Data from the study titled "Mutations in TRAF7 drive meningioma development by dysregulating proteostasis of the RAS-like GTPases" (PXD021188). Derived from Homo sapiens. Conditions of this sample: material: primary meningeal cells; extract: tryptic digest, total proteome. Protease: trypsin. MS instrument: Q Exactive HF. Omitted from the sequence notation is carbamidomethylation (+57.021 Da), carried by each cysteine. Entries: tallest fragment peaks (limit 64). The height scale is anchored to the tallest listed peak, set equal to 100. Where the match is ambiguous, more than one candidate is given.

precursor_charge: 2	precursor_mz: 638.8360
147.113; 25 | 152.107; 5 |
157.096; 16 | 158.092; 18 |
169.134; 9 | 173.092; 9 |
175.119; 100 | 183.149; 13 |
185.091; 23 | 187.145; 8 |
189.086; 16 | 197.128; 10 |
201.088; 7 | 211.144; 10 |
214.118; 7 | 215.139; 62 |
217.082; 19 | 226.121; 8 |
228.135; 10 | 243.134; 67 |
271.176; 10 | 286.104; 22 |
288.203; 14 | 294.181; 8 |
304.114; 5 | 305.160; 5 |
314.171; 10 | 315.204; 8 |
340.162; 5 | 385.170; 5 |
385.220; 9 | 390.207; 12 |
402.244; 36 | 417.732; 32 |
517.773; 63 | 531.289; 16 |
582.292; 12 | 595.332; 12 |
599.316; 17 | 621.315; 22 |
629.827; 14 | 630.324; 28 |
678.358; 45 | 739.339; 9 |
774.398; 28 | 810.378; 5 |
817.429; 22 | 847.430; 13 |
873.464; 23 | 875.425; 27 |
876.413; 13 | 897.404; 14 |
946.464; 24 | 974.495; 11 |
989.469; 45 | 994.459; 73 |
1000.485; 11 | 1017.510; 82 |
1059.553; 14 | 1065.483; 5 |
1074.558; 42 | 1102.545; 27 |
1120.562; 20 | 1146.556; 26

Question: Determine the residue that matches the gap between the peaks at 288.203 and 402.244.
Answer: Subtraction gives 114.041, which matches the residue mass of asparagine (N) (114.043).

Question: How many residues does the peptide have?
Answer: The peptide has 10 residues.

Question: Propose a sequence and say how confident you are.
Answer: LEAERFENLR, firm

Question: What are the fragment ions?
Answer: y1-NH3 158.092, int. EA-CO 173.092, y1 175.119, int. EA 201.088, a2 215.139, int. NL 228.135, b2 243.134, y2-NH3 271.176, y2 288.203, b3 314.171, y3-NH3 385.220, y3 402.244, y6^2 417.732, y8^2 517.773, y4 531.289, y9^2 582.292, b5 599.316, precursor-H2O^2 629.827, precursor-NH3^2 630.324, y5 678.358, y6-NH3 817.429, a7 847.430, b7 875.425, b8 989.469, y8-NH3 1017.510, a9 1074.558, b9 1102.545, y9-NH3 1146.556

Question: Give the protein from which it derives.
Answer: Serine--tRNA ligase, cytoplasmic (SARS1, P49591), residues 124 to 133.

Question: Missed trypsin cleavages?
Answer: 1 altogether: after R5.

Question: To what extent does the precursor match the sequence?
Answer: The theoretical m/z is 638.8359, which gives an error of +0.2 ppm.

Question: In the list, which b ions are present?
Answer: b2, b3, b5, b7, b8 and b9.